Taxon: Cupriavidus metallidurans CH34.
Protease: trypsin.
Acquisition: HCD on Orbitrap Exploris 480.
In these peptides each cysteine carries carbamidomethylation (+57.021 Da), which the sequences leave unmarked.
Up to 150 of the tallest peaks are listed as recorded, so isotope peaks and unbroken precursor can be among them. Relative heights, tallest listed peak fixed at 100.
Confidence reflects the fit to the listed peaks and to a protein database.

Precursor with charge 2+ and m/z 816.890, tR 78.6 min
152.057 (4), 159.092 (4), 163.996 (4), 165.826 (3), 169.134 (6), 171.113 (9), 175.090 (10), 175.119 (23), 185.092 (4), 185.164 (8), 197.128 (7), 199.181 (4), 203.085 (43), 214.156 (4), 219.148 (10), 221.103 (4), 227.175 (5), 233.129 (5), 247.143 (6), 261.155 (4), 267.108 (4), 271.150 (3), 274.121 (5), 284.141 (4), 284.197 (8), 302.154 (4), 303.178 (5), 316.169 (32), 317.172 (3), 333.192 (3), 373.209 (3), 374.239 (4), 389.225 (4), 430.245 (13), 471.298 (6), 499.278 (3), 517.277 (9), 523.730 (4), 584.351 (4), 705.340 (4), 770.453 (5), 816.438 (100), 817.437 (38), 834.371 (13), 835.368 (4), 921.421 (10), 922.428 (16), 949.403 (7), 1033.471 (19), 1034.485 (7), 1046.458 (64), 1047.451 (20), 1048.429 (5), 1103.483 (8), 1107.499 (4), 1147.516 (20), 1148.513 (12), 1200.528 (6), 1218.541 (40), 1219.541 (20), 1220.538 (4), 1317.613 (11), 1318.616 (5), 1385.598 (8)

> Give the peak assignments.
171.11	internal-VA
175.09	a2
175.12	y1
203.09	b2
274.12	internal-CL
284.20	internal-ALV
303.18	y3
316.17	b3
317.17	b3 13C
523.73	y9^2+
705.34	y6
834.37	y7
835.37	y7 13C
949.40	y8
1046.46	y9
1147.52	y10
1148.51	y10 13C
1200.53	y11-H2O
1218.54	y11
1219.54	y11 13C
1220.54	y11 13C2
1317.61	y12
1318.62	y12 13C

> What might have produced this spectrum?
MALVATPDECLEGAR (prob. 0.99)